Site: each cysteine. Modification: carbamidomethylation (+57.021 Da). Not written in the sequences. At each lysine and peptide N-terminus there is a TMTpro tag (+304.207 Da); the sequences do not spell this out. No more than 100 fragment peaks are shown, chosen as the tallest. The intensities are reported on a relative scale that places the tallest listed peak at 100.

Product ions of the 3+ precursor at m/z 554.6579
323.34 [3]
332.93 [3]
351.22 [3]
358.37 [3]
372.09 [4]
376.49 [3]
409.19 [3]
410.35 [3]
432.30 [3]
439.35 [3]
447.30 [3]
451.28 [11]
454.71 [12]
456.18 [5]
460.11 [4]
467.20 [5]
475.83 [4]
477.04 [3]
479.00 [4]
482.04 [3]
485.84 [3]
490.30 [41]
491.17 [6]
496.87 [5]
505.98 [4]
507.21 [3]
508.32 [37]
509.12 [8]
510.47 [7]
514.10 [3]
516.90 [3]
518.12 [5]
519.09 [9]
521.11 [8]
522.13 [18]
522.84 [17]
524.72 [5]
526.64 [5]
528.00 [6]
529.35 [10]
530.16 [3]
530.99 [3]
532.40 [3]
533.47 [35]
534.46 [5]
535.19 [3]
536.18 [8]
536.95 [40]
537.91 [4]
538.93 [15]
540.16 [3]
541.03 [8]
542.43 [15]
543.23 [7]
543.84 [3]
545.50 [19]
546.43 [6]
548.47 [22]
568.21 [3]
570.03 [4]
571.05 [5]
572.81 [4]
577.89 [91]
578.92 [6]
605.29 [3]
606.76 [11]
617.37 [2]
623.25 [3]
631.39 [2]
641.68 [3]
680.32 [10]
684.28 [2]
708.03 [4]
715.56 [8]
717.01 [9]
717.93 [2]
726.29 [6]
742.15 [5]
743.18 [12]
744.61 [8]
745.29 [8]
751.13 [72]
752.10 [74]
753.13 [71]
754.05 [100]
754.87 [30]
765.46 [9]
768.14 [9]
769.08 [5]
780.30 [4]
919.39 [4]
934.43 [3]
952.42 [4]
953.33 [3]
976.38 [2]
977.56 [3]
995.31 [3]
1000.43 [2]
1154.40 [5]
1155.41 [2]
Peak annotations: 451.28: y1 +K, 508.32: y2 +G, 623.25: y3 +D, 680.32: y4 +G, 919.39: y7 +PAA, 572.81: y10^2+ +PGA, 577.89: b10^2+, 606.76: b11^2+ +G, 605.29: y3-18, 490.30: a2 or y2-18
Matches:
* GRPGAPAAGDGK: 99%
Modified residues: only the fixed ones
Chemical formula: C59[13C]14H122N18[15N]4O21
Calculated mass: 1660.9506 Da
Matched intensity: 19%
Backbone bonds with an ion: 6 of 11
Protein's organism: Homo sapiens
Observed mass: 1660.952 Da
Cleavage: one end was not made by the enzyme
Stretches of unproven order: G1-R2, P3-A5, P6-A8

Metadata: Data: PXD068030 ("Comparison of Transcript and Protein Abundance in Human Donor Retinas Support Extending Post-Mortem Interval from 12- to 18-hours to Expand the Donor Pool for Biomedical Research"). The sample derives from Homo sapiens. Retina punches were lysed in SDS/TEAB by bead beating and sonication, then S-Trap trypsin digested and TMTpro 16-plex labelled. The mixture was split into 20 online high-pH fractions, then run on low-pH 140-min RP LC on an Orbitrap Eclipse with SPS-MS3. Recorded for this sample: material: retina (macular punch inferior to fovea); mixed in multiplex: post-mortem interval 12 h and 18 h, 7 donors; fraction: high pH fraction 24% acetonitrile. Proteins were subjected to digestion with trypsin. Tandem mass spectra were obtained on Orbitrap Eclipse by means of CID fragmentation. MS2 resolution: low (0.5 m/z tolerance).